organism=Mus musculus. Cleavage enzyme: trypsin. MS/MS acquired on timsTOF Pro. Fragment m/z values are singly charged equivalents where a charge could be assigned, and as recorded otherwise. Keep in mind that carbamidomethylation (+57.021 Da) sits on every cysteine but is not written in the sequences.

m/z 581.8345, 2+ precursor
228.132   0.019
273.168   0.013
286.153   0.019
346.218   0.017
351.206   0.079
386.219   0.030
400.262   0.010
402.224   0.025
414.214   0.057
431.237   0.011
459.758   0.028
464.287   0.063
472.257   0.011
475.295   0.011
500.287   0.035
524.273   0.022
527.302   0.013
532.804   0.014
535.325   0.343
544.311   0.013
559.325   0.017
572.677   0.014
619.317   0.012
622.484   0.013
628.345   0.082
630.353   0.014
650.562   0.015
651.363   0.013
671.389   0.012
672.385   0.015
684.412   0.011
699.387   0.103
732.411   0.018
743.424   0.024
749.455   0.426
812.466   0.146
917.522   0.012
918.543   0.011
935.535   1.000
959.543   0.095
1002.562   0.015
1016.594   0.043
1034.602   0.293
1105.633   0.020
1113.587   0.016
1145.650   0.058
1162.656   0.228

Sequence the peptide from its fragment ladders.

Neutral precursor mass: 1161.654 Da, from m/z 581.8345 at charge 2+.

The y ladder begins at 19.018 (water plus a proton) and is read from the C-terminus:
y(n) 351.206: +332.188 = a stretch of undetermined residues
y(n) 464.287: +113.081 = L/I
y(n) 535.325: +71.038 = A
y(n) 749.455: +214.130 = a gap that could be L/I + T
y(n) 935.535: +186.080 = W
y(n) 1034.602: +99.067 = V
y(n) 1105.633: +71.031 = A
Difference between MH+ and the last y ion: 57.03 = G

We read the b series from the N-terminus, starting from a proton (1.007):
b(n) 228.132: +227.125 = a gap that could be A + R, or L/I + N, or Q + V
b(n) 414.214: +186.082 = W
b(n) 628.345: +214.131 = a gap that could be L/I + T
b(n) 699.387: +71.042 = A
b(n) 812.466: +113.079 = L/I
b(n) 959.543: +147.077 = F
MH+ less water exceeds the last b ion by 185.11, corresponding to a gap that could be G + K

These singly charged ions give only part of the sequence: GAVW[214.131 Da]ALF[185.11 Da]. Read L as L or I.

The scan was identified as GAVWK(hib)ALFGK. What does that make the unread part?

The gap of 214.131 is K(hib), calculated 214.132.
The gap of 185.11 is GK, calculated 185.116.
The whole peptide comes to 1161.655 Da, against 1161.654 measured.

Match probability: 90%
Peaks accounted for:
y3	351.206
y4	464.287
y5	535.325
y6	749.455
y7	935.535
y8	1034.602
y9	1105.633
b3	228.132
b4	414.214
b5	628.345
b6	699.387
b7	812.466
b8	959.543
y7-NH3++	459.758
a4	386.219
a6	671.389
prec	1162.656
internal VW	286.153
internal WK(hib)A	472.257
internal VWK(hib)	500.287